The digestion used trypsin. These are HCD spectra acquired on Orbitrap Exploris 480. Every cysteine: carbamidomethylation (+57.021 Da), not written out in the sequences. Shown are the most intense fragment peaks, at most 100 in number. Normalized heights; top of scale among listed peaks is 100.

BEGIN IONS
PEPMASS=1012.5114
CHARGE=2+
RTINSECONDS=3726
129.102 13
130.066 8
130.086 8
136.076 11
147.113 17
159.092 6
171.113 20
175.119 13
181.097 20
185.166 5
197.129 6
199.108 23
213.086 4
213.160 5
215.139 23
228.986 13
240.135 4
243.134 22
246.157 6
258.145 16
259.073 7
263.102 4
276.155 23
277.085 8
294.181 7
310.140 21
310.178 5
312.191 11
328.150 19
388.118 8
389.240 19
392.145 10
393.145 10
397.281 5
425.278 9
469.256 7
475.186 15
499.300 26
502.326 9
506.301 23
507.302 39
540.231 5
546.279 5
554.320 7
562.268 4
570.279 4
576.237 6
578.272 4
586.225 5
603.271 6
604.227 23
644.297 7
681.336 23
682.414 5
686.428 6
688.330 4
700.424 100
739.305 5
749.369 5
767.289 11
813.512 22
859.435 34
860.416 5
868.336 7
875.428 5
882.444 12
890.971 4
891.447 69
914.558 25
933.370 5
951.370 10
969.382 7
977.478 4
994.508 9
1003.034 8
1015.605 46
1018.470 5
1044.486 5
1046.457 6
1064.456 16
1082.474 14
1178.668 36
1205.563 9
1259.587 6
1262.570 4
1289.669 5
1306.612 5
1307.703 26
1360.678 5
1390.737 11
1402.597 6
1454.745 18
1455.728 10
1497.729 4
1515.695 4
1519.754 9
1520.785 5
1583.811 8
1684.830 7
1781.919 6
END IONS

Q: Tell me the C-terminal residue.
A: Lysine [K].

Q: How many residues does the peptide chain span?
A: Peptide length = 17 residues.

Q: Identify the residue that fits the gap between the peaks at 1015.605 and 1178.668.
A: Between the peaks lies a gap of 163.063, matching tyrosine (Y), for which the residue mass is 163.063.

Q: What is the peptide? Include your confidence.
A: LEPTEM(ox)EYTTLPTLIEK
Confidence: 99%

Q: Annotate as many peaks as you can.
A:
* 700.424 = y6
* 891.447 = y15(2+)
* 1015.605 = y9
* 1178.668 = y10
* 1307.703 = y11
* 499.300 = y9-18(2+)
* 914.558 = y8
* 276.155 = y2
* 215.139 = a2
* 604.227 = PTEM(ox)E internal
* 199.108 = PT internal
* 243.134 = b2
* 813.512 = y7
* 310.140 = EPT-18 internal
* 171.113 = PT-28 internal
* 181.097 = PT-18 internal
* 389.240 = y3
* 328.150 = EPT internal
* 1454.745 = y12
* 147.113 = y1
* 258.145 = y2-18
* 475.186 = PTEM(ox) internal
* 129.102 = y1-18
* 882.444 = y15-18(2+)
* 767.289 = PTEM(ox)EY internal
* 136.076 = imm Y
* 312.191 = a3
* 425.278 = LPTL internal
* 502.326 = y4
* 130.086 = y1-17
* 277.085 = EM(ox) internal
* 259.073 = EM(ox)-18 internal
* 1684.830 = y14
* 554.320 = PTLIE internal
* 682.414 = y6-18
* 570.279 = b5

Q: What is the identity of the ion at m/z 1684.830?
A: Ion y14 is the peak at m/z 1684.830: the last 14 residues (TEMEYTTLPTLIEK), charge 1+.